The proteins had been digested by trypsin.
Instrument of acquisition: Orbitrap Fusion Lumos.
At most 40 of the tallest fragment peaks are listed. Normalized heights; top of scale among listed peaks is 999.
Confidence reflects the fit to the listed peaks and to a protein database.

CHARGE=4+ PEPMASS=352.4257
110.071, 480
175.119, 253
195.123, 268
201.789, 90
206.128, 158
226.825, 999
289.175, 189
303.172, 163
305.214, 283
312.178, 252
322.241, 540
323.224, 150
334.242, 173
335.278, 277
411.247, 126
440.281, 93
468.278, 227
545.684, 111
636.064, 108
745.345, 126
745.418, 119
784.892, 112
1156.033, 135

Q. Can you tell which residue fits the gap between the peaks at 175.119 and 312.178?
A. Taking the difference yields 137.059, in agreement with histidine (H), residue mass 137.059.

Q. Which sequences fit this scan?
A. (+304.21)-YHM(+15.99)EDVHR (prob. 99%)

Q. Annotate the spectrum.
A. {"y1": 175.12, "y2": 312.18, "y3": 411.25, "y3(2+)": 206.13, "b1": 468.28, "b2(2+)": 303.17, "a1": 440.28, "imm(H)": 110.07, "tag ion": 305.21}

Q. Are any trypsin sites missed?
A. None were missed.

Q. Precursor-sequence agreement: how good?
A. The calculated m/z is 352.4256, so the error is +0.3 ppm.

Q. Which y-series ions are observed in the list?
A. y1, y2 and y3.

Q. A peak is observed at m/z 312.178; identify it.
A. At m/z 312.178 the ion is y2, which denotes the last 2 residues (HR), charge 1+.